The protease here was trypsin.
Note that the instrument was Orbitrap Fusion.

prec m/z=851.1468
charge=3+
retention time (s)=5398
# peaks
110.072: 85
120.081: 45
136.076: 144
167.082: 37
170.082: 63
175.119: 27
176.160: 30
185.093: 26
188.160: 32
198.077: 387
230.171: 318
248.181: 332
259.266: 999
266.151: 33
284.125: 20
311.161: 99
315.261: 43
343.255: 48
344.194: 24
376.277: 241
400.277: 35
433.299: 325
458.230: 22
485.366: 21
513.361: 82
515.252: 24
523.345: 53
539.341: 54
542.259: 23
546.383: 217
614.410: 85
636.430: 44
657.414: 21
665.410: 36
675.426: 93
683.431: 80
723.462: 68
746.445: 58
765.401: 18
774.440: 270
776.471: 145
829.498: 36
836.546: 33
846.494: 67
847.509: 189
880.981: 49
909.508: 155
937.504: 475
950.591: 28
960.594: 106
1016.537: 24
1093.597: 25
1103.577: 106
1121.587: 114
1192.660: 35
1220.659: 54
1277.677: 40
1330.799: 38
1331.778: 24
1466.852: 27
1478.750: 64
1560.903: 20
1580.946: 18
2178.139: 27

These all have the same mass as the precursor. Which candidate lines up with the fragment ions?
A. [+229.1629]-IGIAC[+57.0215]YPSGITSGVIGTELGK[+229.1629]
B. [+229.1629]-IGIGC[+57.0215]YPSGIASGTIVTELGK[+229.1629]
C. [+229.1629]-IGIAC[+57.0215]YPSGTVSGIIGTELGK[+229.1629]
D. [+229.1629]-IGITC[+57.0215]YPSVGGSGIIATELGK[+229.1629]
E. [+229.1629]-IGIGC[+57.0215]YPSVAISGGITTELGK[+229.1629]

D, peptide [+229.1629]-IGITC[+57.0215]YPSVGGSGIIATELGK[+229.1629].

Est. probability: 0.99
Peaks accounted for: 136.08 imm(Y) | 167.08 internal PS-H2O | 185.09 internal PS | 230.17 whole tag | 315.26 a1 | 343.26 b1 | 376.28 y1 | 400.28 b2 | 433.30 y2 | 485.37 a3 | 513.36 b3 | 546.38 y3 | 614.41 b4 | 657.41 y4-H2O | 675.43 y4 | 746.45 a5 | 774.44 b5 | 776.47 y5 | 829.50 y6-H2O | 847.51 y6 | 880.98 y16-NH3 2+ | 909.51 a6 | 937.50 b6 | 960.59 y7 | 1016.54 b7-H2O | 1093.60 a8 | 1103.58 b8-H2O | 1121.59 b8 | 1192.66 a9 | 1220.66 b9 | 1277.68 b10 | 1331.78 y12 | 1478.75 b13